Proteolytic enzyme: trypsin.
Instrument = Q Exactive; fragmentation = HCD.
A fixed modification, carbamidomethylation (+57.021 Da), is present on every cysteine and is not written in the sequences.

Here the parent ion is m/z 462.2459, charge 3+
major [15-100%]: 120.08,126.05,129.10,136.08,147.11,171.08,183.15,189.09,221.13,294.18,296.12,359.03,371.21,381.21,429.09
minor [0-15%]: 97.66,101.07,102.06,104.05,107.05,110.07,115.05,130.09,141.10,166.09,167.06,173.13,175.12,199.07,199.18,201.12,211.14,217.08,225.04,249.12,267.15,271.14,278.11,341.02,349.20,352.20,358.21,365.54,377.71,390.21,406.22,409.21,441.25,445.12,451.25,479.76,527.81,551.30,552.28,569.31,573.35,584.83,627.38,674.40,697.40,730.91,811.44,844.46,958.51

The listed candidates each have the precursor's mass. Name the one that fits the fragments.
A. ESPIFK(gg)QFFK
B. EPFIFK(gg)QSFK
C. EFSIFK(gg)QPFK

A, sequence ESPIFK(gg)QFFK.

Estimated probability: 99%
Ion assignments: Imm-Q 101.07, a_1 102.06, Imm-F 120.08, y_1-H2O 129.10, y_1-NH3 130.09, y_1 147.11, a_2 189.09, b_2-H2O 199.07, b_2 217.08, y_3++ 221.13, y_2 294.18, b_3-H2O 296.12, internal PIF 358.21, y_5++ 406.22, b_4-H2O 409.21, y_3 441.25, y_6++ 479.76, y_4-H2O 551.30, y_4-NH3 552.28, y_4 569.31, y_8++ 584.83, y_5 811.44, y_6 958.51